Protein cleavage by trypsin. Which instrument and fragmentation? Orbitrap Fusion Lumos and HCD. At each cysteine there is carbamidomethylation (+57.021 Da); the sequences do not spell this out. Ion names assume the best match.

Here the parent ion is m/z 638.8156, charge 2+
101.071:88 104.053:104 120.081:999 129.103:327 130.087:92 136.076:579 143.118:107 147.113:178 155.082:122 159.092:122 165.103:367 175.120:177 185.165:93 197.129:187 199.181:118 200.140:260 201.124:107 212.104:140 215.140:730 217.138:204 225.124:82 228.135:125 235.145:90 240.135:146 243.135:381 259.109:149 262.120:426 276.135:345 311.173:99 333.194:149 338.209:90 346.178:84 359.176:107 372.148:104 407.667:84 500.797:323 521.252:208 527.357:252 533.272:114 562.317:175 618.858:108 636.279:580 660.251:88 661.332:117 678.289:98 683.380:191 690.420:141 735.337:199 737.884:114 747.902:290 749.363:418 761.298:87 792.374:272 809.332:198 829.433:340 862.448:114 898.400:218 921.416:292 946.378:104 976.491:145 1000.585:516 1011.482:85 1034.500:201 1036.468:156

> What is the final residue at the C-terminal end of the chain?
K, that is, lysine.

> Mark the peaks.
y(1) (147.113), y(2) (333.194), y(4) (533.272), y(5) (661.332), y(6) (792.374), y(7) (921.416), y(8) (1034.500), b(2) (243.135), y(1)-H2O (129.103), y(1)-NH3 (130.087), b(2)-H2O (225.124), b(3)-H2O (338.209), a(2) (215.140), immonium Q (101.071), immonium M (104.053), immonium W (159.092)

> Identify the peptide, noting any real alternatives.
EIIEMQAEWK (very high)

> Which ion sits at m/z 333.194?
m/z 333.194, ion y(2), the last 2 residues (WK), charge 1+.

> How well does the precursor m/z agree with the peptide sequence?
Compared with the calculated m/z (638.8157), the error amounts to -0.2 ppm.